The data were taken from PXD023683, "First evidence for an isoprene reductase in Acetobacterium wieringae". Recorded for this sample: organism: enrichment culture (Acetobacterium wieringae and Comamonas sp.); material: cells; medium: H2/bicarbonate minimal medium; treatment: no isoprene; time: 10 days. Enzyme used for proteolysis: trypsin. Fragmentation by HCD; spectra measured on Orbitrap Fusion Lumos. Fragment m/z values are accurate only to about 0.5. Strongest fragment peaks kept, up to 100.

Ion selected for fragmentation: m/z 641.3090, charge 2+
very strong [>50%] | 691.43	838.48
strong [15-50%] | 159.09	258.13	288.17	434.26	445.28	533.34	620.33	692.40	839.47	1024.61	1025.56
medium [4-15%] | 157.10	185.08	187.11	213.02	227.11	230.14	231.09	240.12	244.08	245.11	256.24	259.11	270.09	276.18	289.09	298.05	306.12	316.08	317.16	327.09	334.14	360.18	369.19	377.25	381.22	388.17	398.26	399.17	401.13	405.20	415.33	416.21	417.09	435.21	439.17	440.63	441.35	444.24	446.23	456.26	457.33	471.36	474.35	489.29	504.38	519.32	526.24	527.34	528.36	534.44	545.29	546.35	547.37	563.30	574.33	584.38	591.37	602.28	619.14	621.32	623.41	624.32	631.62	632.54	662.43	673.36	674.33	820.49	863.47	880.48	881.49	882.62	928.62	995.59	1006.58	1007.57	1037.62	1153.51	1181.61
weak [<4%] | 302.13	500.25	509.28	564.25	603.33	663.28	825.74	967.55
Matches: {"GAEWFASVGTEK": 0.99}
Molecular formula: C58H84N14O19
Theoretical neutral mass: 1280.6037 Da
Error: -0.2 ppm
Intensity explained: 57%
Peaks accounted for: 276.18 y2; 377.25 y3; 434.26 y4; 533.34 y5; 620.33 y6; 691.43 y7; 838.48 y8; 1024.61 y9; 1153.51 y10; 258.13 b3; 444.24 b4; 591.37 b5; 662.43 b6; 360.18 y3-NH3; 602.28 y6-H2O; 673.36 y7-H2O; 240.12 b3-H2O; 230.14 a3; 563.30 a5; 416.21 a4 or y4-H2O; 820.49 y8-H2O or a8; 632.54 precursor-H2O^2+; 159.09 immonium W; 435.21 y4 isotope; 534.44 y5 isotope; 621.32 y6 isotope; 692.40 y7 isotope; 839.47 y8 isotope; 1025.56 y9 isotope